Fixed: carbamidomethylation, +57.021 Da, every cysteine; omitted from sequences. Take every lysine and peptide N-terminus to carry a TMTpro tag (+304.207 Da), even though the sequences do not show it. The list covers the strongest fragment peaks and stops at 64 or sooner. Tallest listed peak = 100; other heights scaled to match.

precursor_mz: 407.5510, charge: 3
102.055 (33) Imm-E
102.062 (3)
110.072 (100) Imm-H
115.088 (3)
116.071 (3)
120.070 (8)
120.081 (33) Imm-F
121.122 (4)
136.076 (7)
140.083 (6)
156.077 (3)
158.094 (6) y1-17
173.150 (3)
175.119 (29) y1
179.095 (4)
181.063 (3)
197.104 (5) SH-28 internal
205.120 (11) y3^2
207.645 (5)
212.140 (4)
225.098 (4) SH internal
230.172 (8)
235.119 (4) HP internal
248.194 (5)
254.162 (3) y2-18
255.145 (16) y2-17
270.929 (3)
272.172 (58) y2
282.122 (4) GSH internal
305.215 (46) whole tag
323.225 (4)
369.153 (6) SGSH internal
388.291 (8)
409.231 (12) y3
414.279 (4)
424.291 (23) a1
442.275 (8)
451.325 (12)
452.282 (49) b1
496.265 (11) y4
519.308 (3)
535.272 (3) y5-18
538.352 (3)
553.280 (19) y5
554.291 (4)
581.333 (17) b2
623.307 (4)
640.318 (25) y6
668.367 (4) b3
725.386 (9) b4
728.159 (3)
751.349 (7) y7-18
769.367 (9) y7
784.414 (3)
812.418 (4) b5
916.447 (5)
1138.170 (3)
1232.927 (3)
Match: FESGSHPR
Probability: 99%
Formula: C47[13C]7H82N14[15N]2O16
Calculated mass: 1219.6270 Da
Precursor mass error: +3.4 ppm
Explained intensity: 80%
Bond coverage: 7 of 7
Protein match: Guanylate cyclase soluble subunit alpha-2 (Gucy1a2, F8VQK3)
Order taken from the database: none

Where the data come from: Species: Mus musculus. Sample details: material: medial prefrontal cortex. The peptides come from proteins digested with trypsin. The peptides were measured on Orbitrap Fusion Lumos.